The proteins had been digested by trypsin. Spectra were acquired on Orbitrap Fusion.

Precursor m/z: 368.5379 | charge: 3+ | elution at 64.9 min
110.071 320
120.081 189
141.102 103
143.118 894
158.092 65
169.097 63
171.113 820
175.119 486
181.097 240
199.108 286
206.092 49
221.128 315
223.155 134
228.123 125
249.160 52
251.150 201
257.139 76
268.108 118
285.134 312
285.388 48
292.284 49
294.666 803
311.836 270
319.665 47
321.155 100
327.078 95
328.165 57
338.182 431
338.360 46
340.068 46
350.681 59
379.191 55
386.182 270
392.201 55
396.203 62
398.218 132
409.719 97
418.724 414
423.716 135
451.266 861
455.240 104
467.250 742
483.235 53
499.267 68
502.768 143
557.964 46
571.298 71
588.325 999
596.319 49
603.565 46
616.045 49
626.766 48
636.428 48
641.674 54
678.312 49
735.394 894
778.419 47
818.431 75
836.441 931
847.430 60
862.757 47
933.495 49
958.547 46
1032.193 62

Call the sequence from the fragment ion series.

Neutral precursor mass: 1102.592 Da, from m/z 368.5379 at charge 3+.

y ladder, read from the C-terminal end, beginning with water plus a proton (19.018):
y1 175.119: +156.101 = R
y2 338.182: +163.063 = Y
y3 451.266: +113.084 = L/I
y4 588.325: +137.059 = H
y5 735.394: +147.069 = F
y6 836.441: +101.047 = T
y7 933.495: +97.054 = P
The last y ion falls 170.10 short of MH+, which corresponds to tentatively A + V, or G + L/I, order unknown

From these steps alone: (170.10 Da)PTFHLYR. L is written for L/I.

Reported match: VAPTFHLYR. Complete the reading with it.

Gap 170.10 -> VA (170.106)
Total: 1102.592 Da calculated, 1102.592 Da from the precursor.

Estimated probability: 0.99
Fragment assignments: 588.325 -> y4, 836.441 -> y6, 143.118 -> a2, 735.394 -> y5, 451.266 -> y3, 171.113 -> b2, 294.666 -> y4^2, 467.250 -> y7^2, 175.119 -> y1, 338.182 -> y2, 418.724 -> y6^2, 110.071 -> immonium H, 285.134 -> int. FH, 199.108 -> int. PT, 311.836 -> y7^3, 386.182 -> int. TFH, 181.097 -> int. PT-H2O, 251.150 -> int. HL, 120.081 -> immonium F, 502.768 -> y8^2, 223.155 -> int. HL-CO, 398.218 -> int. FHL, 141.102 -> int. AP-CO, 321.155 -> y2-NH3, 409.719 -> y6-H2O^2, 257.139 -> int. FH-CO, 818.431 -> y6-H2O, 571.298 -> y4-NH3, 499.267 -> int. TFHL, 158.092 -> y1-NH3, 169.097 -> int. AP, 483.235 -> int. PTFH, 596.319 -> int. PTFHL, 933.495 -> y7